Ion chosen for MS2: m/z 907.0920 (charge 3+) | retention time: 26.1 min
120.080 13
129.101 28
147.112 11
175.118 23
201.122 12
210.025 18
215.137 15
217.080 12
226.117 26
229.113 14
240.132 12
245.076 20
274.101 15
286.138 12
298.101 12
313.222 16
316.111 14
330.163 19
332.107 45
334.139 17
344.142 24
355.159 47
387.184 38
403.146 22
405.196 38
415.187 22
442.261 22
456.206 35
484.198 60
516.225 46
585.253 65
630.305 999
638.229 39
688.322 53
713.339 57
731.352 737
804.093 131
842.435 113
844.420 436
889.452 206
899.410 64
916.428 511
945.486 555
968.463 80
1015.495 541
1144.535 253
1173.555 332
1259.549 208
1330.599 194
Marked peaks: 129.101 -> y1-H2O | 147.112 -> y1 | 215.137 -> LT internal | 217.080 -> ES internal | 226.117 -> PQ internal | 245.076 -> ED internal | 274.101 -> SDA internal | 286.138 -> DAV internal | 298.101 -> EDA-H2O internal | 313.222 -> b3 | 316.111 -> EDA internal | 330.163 -> DLT internal | 332.107 -> SED internal | 344.142 -> VED internal | 355.159 -> PQE internal | 387.184 -> y3-H2O | 403.146 -> EDAS internal | 405.196 -> y3 | 442.261 -> b4 | 456.206 -> TPQE internal | 484.198 -> PQEE internal | 516.225 -> y4-NH3 | 630.305 -> y5 | 713.339 -> b7-NH3 | 731.352 -> y6 | 844.420 -> y7 | 899.410 -> b9-NH3 | 916.428 -> b9 | 945.486 -> y8 | 1015.495 -> b10 | 1144.535 -> b11 | 1259.549 -> b12 | 1330.599 -> b13
Rank 1: KIAESNSDAVEDASEDLTLTPQEEK (prob. 0.90)
Formula: C112H183N29O49 | Precursor mass error: -6.5 ppm | Explained intensity: 82% | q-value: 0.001 | Protein: Uncharacterized protein (PPAR00522_LOCUS2278, A0A7S0UR26) | Protein positions: 93-117 | Precursor neutral mass: 2718.254 Da | Residues whose order the peaks leave open: K1-A3, S5-A9, S14-L17, P21-Q22

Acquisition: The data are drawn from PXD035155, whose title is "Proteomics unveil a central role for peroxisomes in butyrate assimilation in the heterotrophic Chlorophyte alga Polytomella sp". The sample was prepared from Polytomella sp. SAG 198.80. The sample: strain: SAG 198.80; material: cells; medium: HAP medium with acetate (1 gC/L); time: exponential growth phase. Protein cleavage by trypsin. MS instrument: Q Exactive HF.